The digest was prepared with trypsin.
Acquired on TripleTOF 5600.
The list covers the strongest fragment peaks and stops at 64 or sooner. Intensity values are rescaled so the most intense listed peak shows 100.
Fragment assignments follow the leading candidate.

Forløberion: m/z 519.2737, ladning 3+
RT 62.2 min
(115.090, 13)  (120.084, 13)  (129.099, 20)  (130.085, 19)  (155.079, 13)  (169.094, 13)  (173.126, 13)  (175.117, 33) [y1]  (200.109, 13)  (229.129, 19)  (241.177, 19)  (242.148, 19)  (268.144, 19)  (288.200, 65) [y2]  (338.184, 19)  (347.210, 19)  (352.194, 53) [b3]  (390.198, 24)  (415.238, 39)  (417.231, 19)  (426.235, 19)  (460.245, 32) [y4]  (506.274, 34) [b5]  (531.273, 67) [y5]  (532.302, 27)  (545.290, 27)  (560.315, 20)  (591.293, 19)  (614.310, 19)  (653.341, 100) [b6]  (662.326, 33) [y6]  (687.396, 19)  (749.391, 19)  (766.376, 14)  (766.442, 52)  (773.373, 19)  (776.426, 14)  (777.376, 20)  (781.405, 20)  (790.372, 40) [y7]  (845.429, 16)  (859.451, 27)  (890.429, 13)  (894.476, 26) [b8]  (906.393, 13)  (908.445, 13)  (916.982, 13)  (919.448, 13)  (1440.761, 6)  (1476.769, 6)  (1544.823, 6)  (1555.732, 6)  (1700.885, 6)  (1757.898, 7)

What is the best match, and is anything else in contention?
THLPGFIQMAGDLR
Confidence: almost certain

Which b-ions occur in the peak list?
b3, b5, b6 and b8.

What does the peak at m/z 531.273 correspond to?
Identity of m/z 531.273: y5 - the last 5 residues (AGDLR), charge 1+.